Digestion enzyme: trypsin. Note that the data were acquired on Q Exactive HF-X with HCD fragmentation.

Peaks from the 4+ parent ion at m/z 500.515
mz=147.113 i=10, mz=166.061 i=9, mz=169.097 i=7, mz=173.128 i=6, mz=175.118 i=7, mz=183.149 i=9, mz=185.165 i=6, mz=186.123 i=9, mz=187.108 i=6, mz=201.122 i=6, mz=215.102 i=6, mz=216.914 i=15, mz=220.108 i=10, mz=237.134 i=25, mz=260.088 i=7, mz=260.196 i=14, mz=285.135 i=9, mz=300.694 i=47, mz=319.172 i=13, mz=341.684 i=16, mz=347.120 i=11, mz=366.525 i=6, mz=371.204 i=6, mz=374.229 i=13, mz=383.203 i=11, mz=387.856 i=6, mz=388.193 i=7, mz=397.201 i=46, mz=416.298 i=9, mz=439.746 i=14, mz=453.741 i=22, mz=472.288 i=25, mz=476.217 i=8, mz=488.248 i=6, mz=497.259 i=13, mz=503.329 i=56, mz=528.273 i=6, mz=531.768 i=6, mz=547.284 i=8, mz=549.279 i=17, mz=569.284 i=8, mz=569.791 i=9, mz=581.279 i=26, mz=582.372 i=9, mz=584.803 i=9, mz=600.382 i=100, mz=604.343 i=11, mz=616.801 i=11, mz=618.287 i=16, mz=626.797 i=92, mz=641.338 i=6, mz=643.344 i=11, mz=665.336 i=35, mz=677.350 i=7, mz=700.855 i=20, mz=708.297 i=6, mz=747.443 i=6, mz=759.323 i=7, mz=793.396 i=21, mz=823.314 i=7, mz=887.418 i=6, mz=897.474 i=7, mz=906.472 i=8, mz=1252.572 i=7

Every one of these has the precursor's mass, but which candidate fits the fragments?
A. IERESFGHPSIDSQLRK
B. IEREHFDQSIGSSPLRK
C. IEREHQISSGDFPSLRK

The answer is C. How many b and y ions match? 3 for A, 6 for B and 17 for C.

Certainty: confident
Marked peaks:
147.113 → y1
173.128 → int IS-CO
201.122 → int IS
260.088 → int SGD
300.694 → y5 2+
347.120 → int SSGD
374.229 → y6 2+
388.193 → b6-H2O 2+
397.201 → b6 2+
416.298 → y3
453.741 → b7 2+
488.248 → b8-H2O 2+
497.259 → b8 2+
503.329 → y4
528.273 → b4
531.768 → b9-H2O 2+
547.284 → y10 2+
569.284 → b10 2+
569.791 → b10 2+ iso1
582.372 → y5-H2O
600.382 → y5
618.287 → b11-NH3 2+
626.797 → b11 2+
665.336 → b5
747.443 → y6
793.396 → b6
906.472 → b7